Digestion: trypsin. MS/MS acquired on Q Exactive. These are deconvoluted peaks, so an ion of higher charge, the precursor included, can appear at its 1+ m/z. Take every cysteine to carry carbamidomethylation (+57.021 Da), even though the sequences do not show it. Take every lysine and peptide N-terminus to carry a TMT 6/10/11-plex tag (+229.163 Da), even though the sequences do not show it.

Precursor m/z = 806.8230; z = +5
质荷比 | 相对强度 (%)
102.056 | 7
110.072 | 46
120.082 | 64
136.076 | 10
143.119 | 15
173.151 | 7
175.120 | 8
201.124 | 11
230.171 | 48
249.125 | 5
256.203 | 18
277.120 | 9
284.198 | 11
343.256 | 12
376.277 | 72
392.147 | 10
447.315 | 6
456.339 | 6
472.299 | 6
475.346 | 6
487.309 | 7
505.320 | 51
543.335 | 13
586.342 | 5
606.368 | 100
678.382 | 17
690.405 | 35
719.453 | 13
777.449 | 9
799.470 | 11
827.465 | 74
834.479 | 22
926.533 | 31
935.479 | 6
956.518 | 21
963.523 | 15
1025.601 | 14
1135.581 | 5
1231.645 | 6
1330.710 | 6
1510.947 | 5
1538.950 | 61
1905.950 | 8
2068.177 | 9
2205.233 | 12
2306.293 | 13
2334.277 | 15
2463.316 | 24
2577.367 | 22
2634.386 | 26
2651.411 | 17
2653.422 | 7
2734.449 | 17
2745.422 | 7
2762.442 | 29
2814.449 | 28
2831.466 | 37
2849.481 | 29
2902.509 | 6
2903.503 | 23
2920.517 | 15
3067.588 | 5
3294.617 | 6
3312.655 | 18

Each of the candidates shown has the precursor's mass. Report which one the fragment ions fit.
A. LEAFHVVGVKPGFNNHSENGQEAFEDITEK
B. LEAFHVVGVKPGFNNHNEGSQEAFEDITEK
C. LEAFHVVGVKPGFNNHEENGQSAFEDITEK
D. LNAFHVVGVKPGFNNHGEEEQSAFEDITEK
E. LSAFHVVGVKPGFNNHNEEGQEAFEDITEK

Final answer: C, LEAFHVVGVKPGFNNHEENGQSAFEDITEK. b and y ions matched: 19 for A, 19 for B, 24 for C, 12 for D and 10 for E.

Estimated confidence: firm
Annotated peaks:
m/z 102.056: immonium E
m/z 110.072: immonium H
m/z 120.082: immonium F
m/z 230.171: intact tag
m/z 249.125: int FE-CO
m/z 277.120: int FE
m/z 343.256: b1
m/z 376.277: y1
m/z 392.147: int FED
m/z 472.299: b2
m/z 487.309: y2-H2O
m/z 505.320: y2
m/z 543.335: b3
m/z 606.368: y3
m/z 690.405: b4
m/z 719.453: y4
m/z 799.470: a5
m/z 827.465: b5
m/z 834.479: y5
m/z 926.533: b6
m/z 963.523: y6
m/z 1025.601: b7
m/z 1510.947: a10
m/z 1538.950: b10
m/z 2068.177: b15
m/z 2205.233: b16
m/z 2306.293: a17
m/z 2334.277: b17
m/z 2463.316: b18
m/z 2577.367: b19
m/z 2634.386: b20
m/z 2734.449: a21
m/z 2745.422: b21-NH3
m/z 2762.442: b21
m/z 2831.466: b22-H2O
m/z 2849.481: b22
m/z 2902.509: b23-H2O
m/z 2903.503: b23-NH3
m/z 2920.517: b23
m/z 3067.588: b24
m/z 3294.617: b26-NH3